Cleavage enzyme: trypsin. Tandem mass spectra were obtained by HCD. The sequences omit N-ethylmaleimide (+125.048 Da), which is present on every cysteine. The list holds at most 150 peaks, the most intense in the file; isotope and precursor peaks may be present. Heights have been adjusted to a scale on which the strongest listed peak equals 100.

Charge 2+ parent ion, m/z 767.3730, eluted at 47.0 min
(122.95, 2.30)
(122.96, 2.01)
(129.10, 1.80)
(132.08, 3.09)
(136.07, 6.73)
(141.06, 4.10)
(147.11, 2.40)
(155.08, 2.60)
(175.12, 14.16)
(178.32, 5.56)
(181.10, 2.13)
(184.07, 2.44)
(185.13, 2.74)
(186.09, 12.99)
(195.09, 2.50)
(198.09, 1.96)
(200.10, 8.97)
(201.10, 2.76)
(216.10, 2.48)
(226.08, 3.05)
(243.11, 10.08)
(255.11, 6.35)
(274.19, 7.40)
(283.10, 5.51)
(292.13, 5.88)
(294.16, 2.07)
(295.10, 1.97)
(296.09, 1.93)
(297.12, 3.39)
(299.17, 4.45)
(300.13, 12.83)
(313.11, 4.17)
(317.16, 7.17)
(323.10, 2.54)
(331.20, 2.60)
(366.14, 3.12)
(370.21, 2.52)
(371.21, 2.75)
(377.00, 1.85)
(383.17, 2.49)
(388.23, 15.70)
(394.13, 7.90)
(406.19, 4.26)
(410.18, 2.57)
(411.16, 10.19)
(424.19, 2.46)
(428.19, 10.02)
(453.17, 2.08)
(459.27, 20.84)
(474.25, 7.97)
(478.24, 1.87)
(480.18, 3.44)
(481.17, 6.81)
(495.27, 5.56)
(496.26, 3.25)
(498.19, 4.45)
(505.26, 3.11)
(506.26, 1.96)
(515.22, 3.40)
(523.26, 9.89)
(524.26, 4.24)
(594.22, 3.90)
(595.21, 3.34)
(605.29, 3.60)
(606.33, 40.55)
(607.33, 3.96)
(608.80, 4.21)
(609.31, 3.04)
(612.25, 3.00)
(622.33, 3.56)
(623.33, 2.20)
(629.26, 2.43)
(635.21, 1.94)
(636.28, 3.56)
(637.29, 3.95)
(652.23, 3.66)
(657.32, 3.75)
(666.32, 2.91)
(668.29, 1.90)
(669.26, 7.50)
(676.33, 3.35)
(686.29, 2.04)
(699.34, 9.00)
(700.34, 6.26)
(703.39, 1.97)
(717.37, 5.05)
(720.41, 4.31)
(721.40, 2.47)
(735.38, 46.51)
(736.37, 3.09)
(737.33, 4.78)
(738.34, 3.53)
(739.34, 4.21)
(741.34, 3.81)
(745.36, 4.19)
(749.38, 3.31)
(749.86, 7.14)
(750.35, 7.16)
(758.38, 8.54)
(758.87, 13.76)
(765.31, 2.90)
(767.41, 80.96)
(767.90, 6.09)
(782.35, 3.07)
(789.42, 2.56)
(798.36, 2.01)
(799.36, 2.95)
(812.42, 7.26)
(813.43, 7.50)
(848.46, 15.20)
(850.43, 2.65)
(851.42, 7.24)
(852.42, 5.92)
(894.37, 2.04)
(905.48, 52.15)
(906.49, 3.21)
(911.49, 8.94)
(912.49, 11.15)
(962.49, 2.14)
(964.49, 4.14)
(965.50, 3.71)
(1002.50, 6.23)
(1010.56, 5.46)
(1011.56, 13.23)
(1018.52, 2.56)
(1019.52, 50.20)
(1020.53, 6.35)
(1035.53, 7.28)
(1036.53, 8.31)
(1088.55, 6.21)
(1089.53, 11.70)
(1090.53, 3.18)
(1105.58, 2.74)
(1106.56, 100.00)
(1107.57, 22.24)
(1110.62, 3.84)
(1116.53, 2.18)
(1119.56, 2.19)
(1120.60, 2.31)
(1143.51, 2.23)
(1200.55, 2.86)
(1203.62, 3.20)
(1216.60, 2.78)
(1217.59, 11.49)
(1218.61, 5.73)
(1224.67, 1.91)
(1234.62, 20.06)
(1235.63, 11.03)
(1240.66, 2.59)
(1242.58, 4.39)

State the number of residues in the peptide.
A total of 15 residues.

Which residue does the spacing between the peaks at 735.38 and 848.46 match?
Delta = 113.08; match: leucine or isoleucine (L/I) (residue mass 113.08).

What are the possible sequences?
GGANQSNGLEFANVR
Match confidence: 99%
Could also be: nothing close

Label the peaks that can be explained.
1106.56	y10
905.48	y8
1019.52	y9
735.38	y6
606.33	y5
1107.57	y10 13C
459.27	y4
1234.62	y11
388.23	y3
848.46	y7
175.12	y1
186.09	b3
300.13	b4
1089.53	y10-NH3
1217.59	y11-NH3
411.16	b5-NH3
243.11	int(NQ)
428.19	b5
669.26	b8-NH3
274.19	y2
1020.53	y9 13C
1002.50	y9-NH3
1088.55	y10-H2O
283.10	b4-NH3
717.37	y6-H2O
498.19	b6-NH3
608.80	y11-H2O²⁺
607.33	y5 13C
515.22	b6
906.49	y8 13C
1090.53	y10-NH3 13C
782.35	b9-NH3
609.31	y11-H2O²⁺ 13C
799.36	b9
666.32	y12-NH3²⁺
1216.60	y11-H2O
371.21	y3-NH3
410.18	b5-H2O
216.10	int(QS)
629.26	b7
686.29	b8
198.09	int(QS-H2O)
Further peaks fit a co-eluting peptide: IATETTQIAMPETK (2+, m/z 767.39): y1 147.11, b2 185.13, y4 474.25, y5 605.29, y6 676.33, y7 789.42, y9 1018.52